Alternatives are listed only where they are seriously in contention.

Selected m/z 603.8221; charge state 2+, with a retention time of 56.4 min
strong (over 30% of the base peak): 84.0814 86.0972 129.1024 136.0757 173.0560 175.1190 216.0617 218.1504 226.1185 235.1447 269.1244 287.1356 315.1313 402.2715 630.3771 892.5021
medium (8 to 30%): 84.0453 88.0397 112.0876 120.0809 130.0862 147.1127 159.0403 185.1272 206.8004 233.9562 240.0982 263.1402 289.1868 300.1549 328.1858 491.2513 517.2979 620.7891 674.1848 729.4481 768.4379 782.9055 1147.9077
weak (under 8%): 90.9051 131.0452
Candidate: (+43.01)-DGVYVLDLAAK - confident, 99%
PTMs: carbamylation on the N-terminus; Molecular formula: C54H87N13O18; Monoisotopic mass: 1205.6292 Da; Matched intensity: 74%; Cleavages seen: 10 of 10; From protein: ATP-citrate synthase (ACLY, P53396)
Assignments:
ion	m/z
y1	147.1127
y2	218.1504
y3	289.1868
y4	402.2715
y5	517.2979
y6	630.3771
y7	729.4481
y8	892.5021
b1	159.0403
b2	216.0617
b3	315.1313
y1-H2O	129.1024
y1-NH3	130.0862
a1	131.0452
a3	287.1356
internal LA	185.1272
internal VY-CO	235.1447
internal VY	263.1402
internal DLA	300.1549
internal VLD	328.1858
internal YVLD	491.2513
imm K-NH3	84.0814
imm L/I	86.0972
imm D	88.0397
imm Y	136.0757

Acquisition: The sample was taken from Homo sapiens. The digesting enzyme was trypsin. Peptides were fragmented with HCD.